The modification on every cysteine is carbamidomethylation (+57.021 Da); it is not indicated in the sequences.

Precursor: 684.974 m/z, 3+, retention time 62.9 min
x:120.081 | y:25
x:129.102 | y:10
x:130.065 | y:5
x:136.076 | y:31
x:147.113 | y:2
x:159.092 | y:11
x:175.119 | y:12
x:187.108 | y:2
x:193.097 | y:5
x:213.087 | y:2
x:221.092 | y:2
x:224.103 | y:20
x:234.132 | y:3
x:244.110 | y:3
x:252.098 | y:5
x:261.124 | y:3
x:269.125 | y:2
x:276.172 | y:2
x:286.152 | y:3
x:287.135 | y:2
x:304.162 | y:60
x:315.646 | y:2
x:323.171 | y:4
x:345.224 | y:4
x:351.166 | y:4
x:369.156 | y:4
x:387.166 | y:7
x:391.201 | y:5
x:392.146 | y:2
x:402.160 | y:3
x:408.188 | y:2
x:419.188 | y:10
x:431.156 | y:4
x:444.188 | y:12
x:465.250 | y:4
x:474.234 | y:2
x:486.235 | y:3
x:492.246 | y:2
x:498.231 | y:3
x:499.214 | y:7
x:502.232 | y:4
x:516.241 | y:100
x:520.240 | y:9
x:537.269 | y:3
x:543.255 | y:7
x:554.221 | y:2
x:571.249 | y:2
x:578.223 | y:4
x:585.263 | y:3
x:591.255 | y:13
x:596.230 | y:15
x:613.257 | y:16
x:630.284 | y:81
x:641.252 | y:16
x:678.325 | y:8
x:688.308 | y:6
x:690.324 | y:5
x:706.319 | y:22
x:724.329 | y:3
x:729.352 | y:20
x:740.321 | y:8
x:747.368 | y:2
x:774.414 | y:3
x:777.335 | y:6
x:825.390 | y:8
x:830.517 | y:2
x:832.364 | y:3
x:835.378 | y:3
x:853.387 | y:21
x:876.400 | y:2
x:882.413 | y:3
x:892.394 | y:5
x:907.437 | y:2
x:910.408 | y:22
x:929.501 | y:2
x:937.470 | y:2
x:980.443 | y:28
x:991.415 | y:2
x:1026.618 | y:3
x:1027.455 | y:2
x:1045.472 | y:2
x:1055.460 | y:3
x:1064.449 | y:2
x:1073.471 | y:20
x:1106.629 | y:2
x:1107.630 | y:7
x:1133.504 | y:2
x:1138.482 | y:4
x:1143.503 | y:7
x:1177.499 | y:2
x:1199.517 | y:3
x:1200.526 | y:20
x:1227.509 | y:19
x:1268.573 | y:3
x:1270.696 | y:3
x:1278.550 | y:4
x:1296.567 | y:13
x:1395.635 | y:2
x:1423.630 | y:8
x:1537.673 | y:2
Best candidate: KFDEWFGYN(-17.03)GPVNPDER
Conf.: leaning, 75%
Measured neutral mass: 2051.900 Da
Peaks accounted for: 516.241 is y4, 630.284 is y5, 304.162 is y2, 136.076 is immonium Y, 980.443 is y9, 120.081 is immonium F, 910.408 is b7, 706.319 is b5, 853.387 is b6, 729.352 is y6, 1200.526 is y11, 1073.471 is b8, 1227.509 is b10, 613.257 is y5-NH3, 175.119 is y1, 159.092 is immonium W, 419.188 is y3, 520.240 is b4, 678.325 is a5, 1423.630 is b12, 825.390 is a6, 1143.503 is y10, 499.214 is y4-NH3, 688.308 is b5-H2O, 391.201 is b3, 892.394 is b7-H2O, 193.097 is int. GY-CO, 252.098 is int. N(-17.03)GP, 502.232 is b4-H2O, 431.156 is int. DEW, 351.166 is int. N(-17.03)GPV, 578.223 is int. FDEW, 498.231 is y4-H2O, 286.152 is y2-H2O, 882.413 is a7, 402.160 is y3-NH3, 1055.460 is b8-H2O, 1199.517 is a10, 835.378 is b6-H2O, 492.246 is a4, 1395.635 is a12, 1045.472 is a8, 392.146 is int. FDE, 315.646 is y5++, 213.087 is int. PD, 287.135 is y2-NH3, 221.092 is int. GY, 1537.673 is b13, 276.172 is b2

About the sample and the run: The protease here was trypsin. Data acquired on Orbitrap Exploris 480.